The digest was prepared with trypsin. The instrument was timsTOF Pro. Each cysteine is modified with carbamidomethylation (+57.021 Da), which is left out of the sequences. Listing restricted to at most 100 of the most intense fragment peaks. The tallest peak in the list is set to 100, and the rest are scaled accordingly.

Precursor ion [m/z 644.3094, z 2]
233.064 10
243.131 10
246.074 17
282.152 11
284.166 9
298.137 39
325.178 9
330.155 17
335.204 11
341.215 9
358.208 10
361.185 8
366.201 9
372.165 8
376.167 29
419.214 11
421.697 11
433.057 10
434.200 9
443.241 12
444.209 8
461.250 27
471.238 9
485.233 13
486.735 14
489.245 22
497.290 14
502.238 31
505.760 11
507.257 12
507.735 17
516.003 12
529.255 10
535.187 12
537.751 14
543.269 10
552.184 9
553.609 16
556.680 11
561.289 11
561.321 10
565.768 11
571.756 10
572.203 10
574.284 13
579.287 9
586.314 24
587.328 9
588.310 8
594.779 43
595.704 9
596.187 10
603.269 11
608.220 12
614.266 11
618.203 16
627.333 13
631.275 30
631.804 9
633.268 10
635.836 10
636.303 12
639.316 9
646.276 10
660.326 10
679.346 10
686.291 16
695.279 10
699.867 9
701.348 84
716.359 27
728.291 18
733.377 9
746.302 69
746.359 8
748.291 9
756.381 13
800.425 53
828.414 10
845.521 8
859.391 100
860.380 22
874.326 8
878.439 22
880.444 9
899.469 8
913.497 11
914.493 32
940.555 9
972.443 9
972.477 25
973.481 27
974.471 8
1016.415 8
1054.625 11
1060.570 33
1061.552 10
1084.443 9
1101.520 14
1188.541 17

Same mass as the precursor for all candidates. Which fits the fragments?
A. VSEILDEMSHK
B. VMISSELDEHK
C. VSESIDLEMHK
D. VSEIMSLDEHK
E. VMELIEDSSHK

Option A. Per candidate, the matched b and y ions number 9 for A, 3 for B, 5 for C, 6 for D and 3 for E.

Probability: 0.99
What each peak is: {"284.166": "y2", "502.238": "y4", "631.275": "y5", "746.302": "y6", "859.391": "y7", "972.477": "y8", "486.735": "y8++", "1101.520": "y9", "1188.541": "y10", "594.779": "y10++", "614.266": "y5-NH3", "728.291": "y6-H2O", "421.697": "y7-NH3++", "298.137": "b3-H2O", "639.316": "b6-H2O", "471.238": "int. EILD", "973.481": "y8 isotope"}